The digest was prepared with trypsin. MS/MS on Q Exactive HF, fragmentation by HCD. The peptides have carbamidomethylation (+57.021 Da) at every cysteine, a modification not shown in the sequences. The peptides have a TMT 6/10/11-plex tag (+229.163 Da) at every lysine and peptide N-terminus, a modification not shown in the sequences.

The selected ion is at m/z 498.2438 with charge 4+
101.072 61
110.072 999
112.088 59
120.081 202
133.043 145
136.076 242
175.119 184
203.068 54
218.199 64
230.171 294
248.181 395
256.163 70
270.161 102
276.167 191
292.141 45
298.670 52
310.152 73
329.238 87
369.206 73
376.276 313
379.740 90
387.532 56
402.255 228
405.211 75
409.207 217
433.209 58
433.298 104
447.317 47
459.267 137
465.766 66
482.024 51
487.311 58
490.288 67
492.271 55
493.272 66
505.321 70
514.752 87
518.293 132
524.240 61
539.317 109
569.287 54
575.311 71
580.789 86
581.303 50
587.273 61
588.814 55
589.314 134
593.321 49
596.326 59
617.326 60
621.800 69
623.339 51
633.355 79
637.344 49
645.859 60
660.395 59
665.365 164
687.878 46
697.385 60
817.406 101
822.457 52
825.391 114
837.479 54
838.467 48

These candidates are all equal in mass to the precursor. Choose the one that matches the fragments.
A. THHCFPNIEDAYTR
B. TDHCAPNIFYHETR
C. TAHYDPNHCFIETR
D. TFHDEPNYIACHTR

Option: C; peptide: TAHYDPNHCFIETR. In terms of matched b and y ions, the counts are 2 for A, 3 for B, 13 for C and 2 for D.

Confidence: high, 99%
Identified fragments: 110.072 imm. H; 112.088 imm. R-NH3; 120.081 imm. F; 133.043 imm. C(cam); 136.076 imm. Y; 175.119 y1; 230.171 whole tag; 270.161 b3^2; 276.167 y2; 402.255 b2; 405.211 y3; 409.207 b5^2; 514.752 b7^2; 518.293 y4; 539.317 b3; 587.273 y9^2; 665.365 y5; 817.406 b5; 825.391 y6